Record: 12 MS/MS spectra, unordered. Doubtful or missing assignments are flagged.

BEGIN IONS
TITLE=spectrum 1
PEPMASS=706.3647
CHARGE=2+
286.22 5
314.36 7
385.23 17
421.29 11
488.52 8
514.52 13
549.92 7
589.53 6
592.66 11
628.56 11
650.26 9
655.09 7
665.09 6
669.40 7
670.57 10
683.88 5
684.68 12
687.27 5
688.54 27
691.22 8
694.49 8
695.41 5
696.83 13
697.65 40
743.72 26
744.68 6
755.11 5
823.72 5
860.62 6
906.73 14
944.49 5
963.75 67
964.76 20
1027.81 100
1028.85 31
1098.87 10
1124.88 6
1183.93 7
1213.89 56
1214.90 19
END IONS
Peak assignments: y4 514.52, y5 +N 628.56, y6 +D 743.72, y7 +Y 906.73, y8 +G 963.75, y10 +GY 1183.93, y10 2+ 592.66, y11 2+ +D 650.26, b3 +LDG 286.22, b6 +YGY 669.40, b10 1124.88, b5-H2O 488.52, a4 421.29, p-H2O 2+ 697.65, y6 13C 744.68, y8 13C 964.76
Putative IDs:
1) LDGYGYDNLILR (very strong)
Chemical formula: C64H98N16O20
Theoretical neutral mass: 1410.7143 Da
Error: +0.4 ppm
Backbone bonds with an ion: 9 of 11

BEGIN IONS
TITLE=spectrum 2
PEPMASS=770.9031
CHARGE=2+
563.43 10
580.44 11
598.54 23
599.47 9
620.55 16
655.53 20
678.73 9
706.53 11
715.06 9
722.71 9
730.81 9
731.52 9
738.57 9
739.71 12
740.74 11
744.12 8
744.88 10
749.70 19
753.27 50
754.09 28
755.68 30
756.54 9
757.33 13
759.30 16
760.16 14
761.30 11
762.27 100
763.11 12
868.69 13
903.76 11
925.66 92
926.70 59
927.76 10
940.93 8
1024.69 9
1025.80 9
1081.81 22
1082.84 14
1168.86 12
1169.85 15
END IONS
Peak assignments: y5 563.43, y6 +G 620.55, y8 +TF 868.69, y9 +G 925.66, y10 +V 1024.69, y11 +G 1081.81, y12 +S 1168.86, b7-H2O 598.54, b8-H2O 655.53, p-H2O 2+ 762.27, b7-H2O 13C 599.47, y9 13C 926.70, y11 13C 1082.84
Putative IDs:
1) LTGTSGVGTFGSTTVR (strong)
Chemical formula: C65H109N19O24
Theoretical neutral mass: 1539.7893 Da
Error: +1.5 ppm
Backbone bonds with an ion: 7 of 15

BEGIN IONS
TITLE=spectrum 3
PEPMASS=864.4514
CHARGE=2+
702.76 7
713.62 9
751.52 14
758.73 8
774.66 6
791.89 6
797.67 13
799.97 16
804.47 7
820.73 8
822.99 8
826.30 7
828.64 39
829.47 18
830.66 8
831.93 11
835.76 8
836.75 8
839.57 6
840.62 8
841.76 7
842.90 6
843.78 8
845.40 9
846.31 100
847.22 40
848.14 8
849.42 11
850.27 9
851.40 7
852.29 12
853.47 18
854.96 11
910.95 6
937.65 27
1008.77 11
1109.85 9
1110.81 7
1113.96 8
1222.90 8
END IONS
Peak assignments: y9 937.65, y10 +A 1008.77, y11 +T 1109.85, y12 +L 1222.90, b7-H2O 702.76, y11 13C 1110.81
Putative IDs:
1) VYSGVLTAGSYALNANK (strong)
Chemical formula: C77H122N20O25
Theoretical neutral mass: 1726.8890 Da
Error: -0.4 ppm
Backbone bonds with an ion: 4 of 16

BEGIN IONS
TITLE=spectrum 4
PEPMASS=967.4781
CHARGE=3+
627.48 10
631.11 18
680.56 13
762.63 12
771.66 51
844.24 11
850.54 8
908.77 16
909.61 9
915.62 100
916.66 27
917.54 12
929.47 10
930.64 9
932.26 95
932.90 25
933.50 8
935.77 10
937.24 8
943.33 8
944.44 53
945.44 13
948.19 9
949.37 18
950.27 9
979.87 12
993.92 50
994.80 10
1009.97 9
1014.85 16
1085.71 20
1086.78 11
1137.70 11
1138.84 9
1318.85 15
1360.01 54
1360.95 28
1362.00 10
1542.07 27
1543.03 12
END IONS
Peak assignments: y9 915.62, y10 +V 1014.85, y11 +A 1085.71, y15 1542.07, y15 2+ 771.66, b11 2+ 631.11, b12 +V 1360.01, b12 2+ 680.56, b15 2+ +PET 844.24, b16 2+ +E 908.77, b17 2+ +A 944.44, b18 2+ +V 993.92, y15-H2O 2+ 762.63, y9 13C 916.66, y11 13C 1086.78, b12 13C 1360.95, y15 13C 1543.03
Putative IDs:
1) EVQEPQHVLEAVPETEAVPEAAEEAAK (weak)

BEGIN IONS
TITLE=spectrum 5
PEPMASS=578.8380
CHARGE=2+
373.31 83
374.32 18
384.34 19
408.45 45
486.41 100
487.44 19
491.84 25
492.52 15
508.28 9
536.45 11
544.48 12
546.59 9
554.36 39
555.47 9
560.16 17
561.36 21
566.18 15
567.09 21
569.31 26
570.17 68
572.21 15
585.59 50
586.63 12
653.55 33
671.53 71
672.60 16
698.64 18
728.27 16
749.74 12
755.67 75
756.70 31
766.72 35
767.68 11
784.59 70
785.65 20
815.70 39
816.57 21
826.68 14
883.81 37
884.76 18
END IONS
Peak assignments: y3 +PTR 373.31, y4 +I 486.41, y5 +V 585.59, y6 +L 698.64, y7 +G 755.67, y8 +A 826.68, y9 +G 883.81, b8 671.53, b9 +I 784.59, b5-H2O 384.34, b8-H2O 653.55, a7 544.48, p-H2O 2+ 570.17, y4 13C 487.44, y5 13C 586.63, b8 13C 672.60, y7 13C 756.70, b9 13C 785.65, y9 13C 884.76
Putative IDs:
1) SSVGAGLVIPTR (very strong)
Chemical formula: C50H89N15O16
Theoretical neutral mass: 1155.6612 Da
Error: +0.2 ppm
Backbone bonds with an ion: 7 of 11

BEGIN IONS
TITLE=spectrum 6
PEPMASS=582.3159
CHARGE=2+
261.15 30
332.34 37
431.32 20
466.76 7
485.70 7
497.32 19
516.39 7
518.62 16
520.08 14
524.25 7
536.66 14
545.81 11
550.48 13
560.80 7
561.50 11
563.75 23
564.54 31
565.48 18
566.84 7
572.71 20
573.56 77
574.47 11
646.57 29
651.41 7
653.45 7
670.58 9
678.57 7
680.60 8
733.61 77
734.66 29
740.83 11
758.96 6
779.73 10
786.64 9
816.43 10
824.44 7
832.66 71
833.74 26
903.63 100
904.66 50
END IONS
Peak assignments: y5 646.57, y6 +S 733.61, y7 +V 832.66, y8 +A 903.63, b2 +M[+15.9949]L 261.15, b3 +A 332.34, b4 +V 431.32, p-H2O 2+ 573.56, y6 13C 734.66, y7 13C 833.74, y8 13C 904.66
Putative IDs:
1) M[+15.9949]LAVSPNLFR (strong)
Chemical formula: C52H86N14O14S
Theoretical neutral mass: 1162.6169 Da
Error: +0.3 ppm
Backbone bonds with an ion: 4 of 9

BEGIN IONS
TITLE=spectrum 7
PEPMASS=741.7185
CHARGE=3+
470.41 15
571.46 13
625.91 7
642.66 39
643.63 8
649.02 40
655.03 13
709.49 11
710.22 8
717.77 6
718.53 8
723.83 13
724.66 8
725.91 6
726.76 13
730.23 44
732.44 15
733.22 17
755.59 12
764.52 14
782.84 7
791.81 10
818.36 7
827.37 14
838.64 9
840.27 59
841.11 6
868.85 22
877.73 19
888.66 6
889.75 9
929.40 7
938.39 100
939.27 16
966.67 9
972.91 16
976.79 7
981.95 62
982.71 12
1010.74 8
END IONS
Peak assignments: y4 470.41, y5 +T 571.46, y7 +LA 755.59, y16 2+ 840.27, y17 2+ +V 889.75, y18 2+ +P 938.39, y19 2+ +S 981.95, y19 3+ 655.03, b16 2+ 827.37, b17 2+ +T 877.73, y6 or b6 642.66, y15 2+ or b15 2+ 791.81, y8 or b17-H2O 2+ 868.85
Putative IDs:
1) FNSPVPSTVDHSSILATPPTR (very strong)
Chemical formula: C98H155N27O32
Theoretical neutral mass: 2222.1331 Da
Error: +0.2 ppm
Backbone bonds with an ion: 7 of 20

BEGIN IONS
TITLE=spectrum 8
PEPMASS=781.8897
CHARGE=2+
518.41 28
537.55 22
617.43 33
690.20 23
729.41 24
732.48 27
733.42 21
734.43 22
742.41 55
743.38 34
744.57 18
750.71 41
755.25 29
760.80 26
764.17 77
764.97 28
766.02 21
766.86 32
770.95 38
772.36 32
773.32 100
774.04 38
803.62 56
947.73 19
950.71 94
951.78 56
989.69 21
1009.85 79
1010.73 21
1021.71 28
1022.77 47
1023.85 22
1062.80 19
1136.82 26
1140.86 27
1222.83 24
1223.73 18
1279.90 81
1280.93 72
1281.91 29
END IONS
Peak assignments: y4 518.41, y5 +V 617.43, y6 +D 732.48, y7 +A 803.62, y8 +F 950.71, y9 +A 1021.71, y11 +SN 1222.83, y12 +G 1279.90, y13 2+ +V 690.20, p-H2O 2+ 773.32, y8 13C 951.78, y11 13C 1223.73, y12 13C 1280.93
Putative IDs:
1) SPVGSNAFADVEIEK (very strong)
Chemical formula: C68H107N17O25
Theoretical neutral mass: 1561.7624 Da
Error: +1.6 ppm
Backbone bonds with an ion: 9 of 14

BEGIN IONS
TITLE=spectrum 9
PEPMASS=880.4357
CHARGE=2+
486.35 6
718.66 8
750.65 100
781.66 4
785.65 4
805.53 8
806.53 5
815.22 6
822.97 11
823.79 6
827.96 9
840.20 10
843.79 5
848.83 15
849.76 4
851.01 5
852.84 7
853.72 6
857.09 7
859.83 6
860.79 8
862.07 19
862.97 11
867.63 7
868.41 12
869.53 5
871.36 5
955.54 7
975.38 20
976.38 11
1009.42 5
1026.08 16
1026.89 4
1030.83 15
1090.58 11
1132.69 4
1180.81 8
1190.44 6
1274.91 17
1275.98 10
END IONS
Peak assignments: y9 805.53, y12 +PGA 1030.83, y14 +PM[+15.9949] 1274.91, y17 2+ +PGA 750.65, b5 486.35, b10 955.54, b13 +PGA 1180.81, y9 13C 806.53, y14 13C 1275.98
Putative IDs:
1) LM[+15.9949]PGAPM[+15.9949]PGAPGAPGGPPR (strong)
Chemical formula: C76H122N22O22S2
Theoretical neutral mass: 1758.8545 Da
Error: +1.3 ppm
Backbone bonds with an ion: 5 of 18

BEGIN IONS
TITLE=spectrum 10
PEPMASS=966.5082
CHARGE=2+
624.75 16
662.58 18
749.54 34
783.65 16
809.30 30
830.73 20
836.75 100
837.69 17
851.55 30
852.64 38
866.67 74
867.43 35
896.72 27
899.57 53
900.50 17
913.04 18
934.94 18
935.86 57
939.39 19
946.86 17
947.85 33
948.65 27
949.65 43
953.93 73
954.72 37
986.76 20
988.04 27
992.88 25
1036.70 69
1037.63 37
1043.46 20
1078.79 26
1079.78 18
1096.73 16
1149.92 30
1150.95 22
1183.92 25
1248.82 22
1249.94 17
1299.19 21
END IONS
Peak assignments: y5 662.58, y6 +S 749.54, y7 +S 836.75, y8 +I 949.65, y9 +S 1036.70, y10 +L 1149.92, b8 783.65, b9 +L 896.72, b11 +SI 1096.73, b12 +S 1183.92, b11-H2O 1078.79, y7 13C 837.69, y9 13C 1037.63, b11-H2O 13C 1079.78, y10 13C 1150.95
Putative IDs:
1) LAAIGEDLLSISSDQPFR (strong)
Chemical formula: C85H138N22O29
Theoretical neutral mass: 1931.0000 Da
Error: +1.0 ppm
Backbone bonds with an ion: 6 of 17

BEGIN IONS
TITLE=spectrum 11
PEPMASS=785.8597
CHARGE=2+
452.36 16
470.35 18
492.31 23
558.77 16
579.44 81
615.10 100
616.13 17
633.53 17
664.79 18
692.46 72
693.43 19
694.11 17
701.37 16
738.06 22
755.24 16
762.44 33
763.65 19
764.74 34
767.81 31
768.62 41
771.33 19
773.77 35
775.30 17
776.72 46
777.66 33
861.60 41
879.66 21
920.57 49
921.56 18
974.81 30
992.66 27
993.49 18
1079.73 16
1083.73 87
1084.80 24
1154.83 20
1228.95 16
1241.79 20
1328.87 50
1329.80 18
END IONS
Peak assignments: y4 492.31, y5 +S 579.44, y6 +L 692.46, y8 +EV 920.57, y9 +Y 1083.73, y10 +A 1154.83, y11 +S 1241.79, y12 +S 1328.87, b8 879.66, b9 +L 992.66, b10 +S 1079.73, b5-H2O 470.35, b6-H2O 633.53, b8-H2O 861.60, p-H2O 2+ 776.72, y6 13C 693.43, y8 13C 921.56, b9 13C 993.49, y9 13C 1084.80, y12 13C 1329.80
Putative IDs:
1) EISSAYEVLSDDDK (very strong)
Chemical formula: C66H103N15O29
Theoretical neutral mass: 1569.7046 Da
Error: +0.1 ppm
Backbone bonds with an ion: 8 of 13

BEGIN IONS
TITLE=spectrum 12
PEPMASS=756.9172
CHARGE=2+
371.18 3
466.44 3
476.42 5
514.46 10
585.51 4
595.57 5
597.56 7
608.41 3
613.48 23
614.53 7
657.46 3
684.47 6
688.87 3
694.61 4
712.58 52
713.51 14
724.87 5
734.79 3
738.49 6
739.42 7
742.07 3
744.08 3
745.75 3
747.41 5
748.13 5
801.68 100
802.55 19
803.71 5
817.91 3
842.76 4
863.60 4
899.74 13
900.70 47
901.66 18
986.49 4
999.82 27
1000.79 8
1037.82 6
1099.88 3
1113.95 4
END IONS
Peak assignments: y4 476.42, y7 +PDI 801.68, y8 +V 900.70, y9 +V 999.82, b5 514.46, b6 +V 613.48, b7 +V 712.58, b10 +PDI 1037.82, b6-H2O 595.57, b7-H2O 694.61, a6 585.51, p-H2O 2+ 748.13, b6 13C 614.53, b7 13C 713.51, y7 13C 802.55, y8 13C 901.66, y9 13C 1000.79
Putative IDs:
1) GVDELVVPDISLTR (strong)
Chemical formula: C66H113N17O23
Theoretical neutral mass: 1511.8195 Da
Error: +0.2 ppm
Backbone bonds with an ion: 4 of 13

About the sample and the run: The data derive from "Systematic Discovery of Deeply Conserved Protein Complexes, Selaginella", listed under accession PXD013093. Sample source (organism): Selaginella moellendorffii. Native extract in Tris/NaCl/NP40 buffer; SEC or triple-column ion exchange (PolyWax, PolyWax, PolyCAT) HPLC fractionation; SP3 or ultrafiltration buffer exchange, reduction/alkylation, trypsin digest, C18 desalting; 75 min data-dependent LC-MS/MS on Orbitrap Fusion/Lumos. The enzyme used for digestion was trypsin. Measurements were performed with Orbitrap Fusion Lumos as the instrument. MS2 resolution: low (0.5 m/z tolerance).